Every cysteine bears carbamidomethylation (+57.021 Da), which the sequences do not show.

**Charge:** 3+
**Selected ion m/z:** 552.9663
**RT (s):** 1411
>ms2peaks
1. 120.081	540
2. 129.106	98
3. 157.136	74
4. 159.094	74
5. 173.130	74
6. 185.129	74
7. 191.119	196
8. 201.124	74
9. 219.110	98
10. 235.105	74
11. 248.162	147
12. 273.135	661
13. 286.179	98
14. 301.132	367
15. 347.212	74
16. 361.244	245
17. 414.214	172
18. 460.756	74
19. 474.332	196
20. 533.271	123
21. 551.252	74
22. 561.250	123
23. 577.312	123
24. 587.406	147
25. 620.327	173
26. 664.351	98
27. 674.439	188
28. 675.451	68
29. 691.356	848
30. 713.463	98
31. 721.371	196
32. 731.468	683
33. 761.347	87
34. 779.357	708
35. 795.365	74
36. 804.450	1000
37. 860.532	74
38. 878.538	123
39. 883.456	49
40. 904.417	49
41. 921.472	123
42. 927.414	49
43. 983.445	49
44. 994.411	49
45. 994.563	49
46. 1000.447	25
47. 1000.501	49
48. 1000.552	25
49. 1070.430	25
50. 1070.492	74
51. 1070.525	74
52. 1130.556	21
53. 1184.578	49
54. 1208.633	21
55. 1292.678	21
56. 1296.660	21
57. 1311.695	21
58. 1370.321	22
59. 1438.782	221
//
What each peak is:
y2	248.162
y3	361.244
y4	474.332
y5	587.406
y6	674.439
y7	731.468
y8	878.538
y13	1438.782
b2	219.110
b3	347.212
b7	779.357
b9	983.445
b10	1070.492
b12	1296.660
y7-18	713.463
y8-18	860.532
y12-18	1292.678
b7-18	761.347
a2	191.119
int. SI-28	173.130
int. SI	201.124
Imm-F	120.081
ID: AFKETSDFGSIILTK - 99%
Mods: none; Calculated monoisotopic mass: 1655.8770 Da; Error: +0.0 ppm; Measured neutral mass: 1655.877 Da

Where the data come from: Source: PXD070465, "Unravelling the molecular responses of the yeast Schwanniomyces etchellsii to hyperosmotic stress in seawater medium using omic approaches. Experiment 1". Conditions of this sample: organism: Schwanniomyces etchellsii; strain: CECT 11406; material: yeast cells. Digested with trypsin. Analysis was carried out on TripleTOF 6600+.